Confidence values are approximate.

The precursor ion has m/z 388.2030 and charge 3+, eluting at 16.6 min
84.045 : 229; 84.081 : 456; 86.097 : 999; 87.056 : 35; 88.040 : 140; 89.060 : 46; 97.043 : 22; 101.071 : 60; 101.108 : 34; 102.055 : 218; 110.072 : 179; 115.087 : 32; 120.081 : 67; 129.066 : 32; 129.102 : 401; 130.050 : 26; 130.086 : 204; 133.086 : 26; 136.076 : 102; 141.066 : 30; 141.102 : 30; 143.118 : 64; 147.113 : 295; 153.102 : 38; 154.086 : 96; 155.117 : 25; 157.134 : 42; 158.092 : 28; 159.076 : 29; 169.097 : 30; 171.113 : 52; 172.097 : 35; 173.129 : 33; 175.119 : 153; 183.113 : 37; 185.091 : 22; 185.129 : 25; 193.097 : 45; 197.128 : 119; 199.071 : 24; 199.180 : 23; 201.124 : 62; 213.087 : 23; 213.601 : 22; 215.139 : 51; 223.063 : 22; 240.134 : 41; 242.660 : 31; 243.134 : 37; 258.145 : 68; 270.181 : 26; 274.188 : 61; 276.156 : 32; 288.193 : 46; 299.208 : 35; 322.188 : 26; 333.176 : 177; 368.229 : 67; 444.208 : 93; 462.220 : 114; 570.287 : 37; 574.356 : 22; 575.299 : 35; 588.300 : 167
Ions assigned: 84.045 Imm-E-H2O, 84.081 Imm-K-NH3, 86.097 Imm-L/I, 88.040 Imm-D, 101.108 a1, 102.055 Imm-E, 129.102 y1-H2O, 130.086 y1-NH3, 141.102 b3-H2O++, 143.118 int(GL-CO), 147.113 y1, 169.097 b2-NH3, 171.113 int(GL), 173.129 int(LS-CO), 183.113 int(LS-H2O), 201.124 int(LS), 215.139 int(LE-CO), 243.134 int(LE), 258.145 y2-H2O, 276.156 y2, 299.208 b3, 333.176 y3, 368.229 b4-H2O, 444.208 y4-H2O, 462.220 y4, 570.287 b6-H2O, 575.299 y5, 588.300 b6
Match: KGLSSDLEGEK
Probability: 99%
Close rivals: none
Mods: none; Chemical formula: C48H83N13O20; Error: -0.5 ppm; Intensity explained: 71%; Bonds covered: 6 of 10; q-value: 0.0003; Order not fixed by the main ion series: K1-L3, S4-D6

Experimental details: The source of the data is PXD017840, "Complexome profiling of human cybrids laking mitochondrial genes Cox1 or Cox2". The sample was taken from Homo sapiens. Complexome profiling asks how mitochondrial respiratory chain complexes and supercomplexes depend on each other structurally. Recorded for this sample: run type: fraction series; strain: 143B osteosarcoma-derived cybrid; genotype: lacking mitochondrial MT-CO2 (Cox2); extract: blue-native gel slice, in-gel tryptic digest; fraction: 32. Enzyme: trypsin. The measurements used Q Exactive as the mass spectrometer and HCD for fragmentation.